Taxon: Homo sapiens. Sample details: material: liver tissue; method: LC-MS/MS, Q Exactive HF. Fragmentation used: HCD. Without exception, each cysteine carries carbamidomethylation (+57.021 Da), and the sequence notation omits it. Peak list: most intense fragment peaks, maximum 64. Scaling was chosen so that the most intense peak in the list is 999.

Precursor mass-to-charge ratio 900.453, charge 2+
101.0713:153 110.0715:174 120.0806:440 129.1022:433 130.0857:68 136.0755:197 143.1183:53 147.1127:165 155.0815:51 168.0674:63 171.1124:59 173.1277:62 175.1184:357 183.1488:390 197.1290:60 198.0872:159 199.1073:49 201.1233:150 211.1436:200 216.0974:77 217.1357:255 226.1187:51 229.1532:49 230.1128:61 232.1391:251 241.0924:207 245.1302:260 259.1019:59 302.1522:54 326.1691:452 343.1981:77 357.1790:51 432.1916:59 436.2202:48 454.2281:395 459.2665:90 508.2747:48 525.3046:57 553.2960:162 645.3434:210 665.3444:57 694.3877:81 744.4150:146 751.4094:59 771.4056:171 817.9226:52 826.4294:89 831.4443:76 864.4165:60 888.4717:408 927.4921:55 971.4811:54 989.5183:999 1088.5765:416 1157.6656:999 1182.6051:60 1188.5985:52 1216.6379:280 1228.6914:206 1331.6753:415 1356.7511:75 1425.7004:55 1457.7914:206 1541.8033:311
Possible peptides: {"(carb)-SQPLDQVTGSVWNLGR": 0.99}
Modifications: carbamylation on the N-terminus
Chemical formula: C77H122N24O26
Monoisotopic mass: 1798.8962 Da
Explained intensity: 49%
Cleavages seen: 12 of 15
Protein match: Methylmalonyl-CoA epimerase, mitochondrial (MCEE, Q96PE7)
Position in protein: 32-47
Measured neutral mass: 1798.891 Da
Peaks accounted for:
* 989.5183 = y9
* 326.1691 = internal-PLD
* 1088.5765 = y10
* 1331.6753 = y12
* 888.4717 = y8
* 454.2281 = internal-QPLD
* 175.1184 = y1
* 1541.8033 = y14
* 1216.6379 = y11
* 232.1391 = y2
* 645.3434 = y5
* 241.0924 = b2-H2O
* 771.4056 = y14++
* 553.2960 = internal-PLDQV
* 101.0713 = immonium Q
* 744.4150 = y6
* 459.2665 = y4
* 826.4294 = y15-H2O++
* 831.4443 = y7
* 259.1019 = b2
* 357.1790 = internal-LDQ
* 436.2202 = y8-NH3++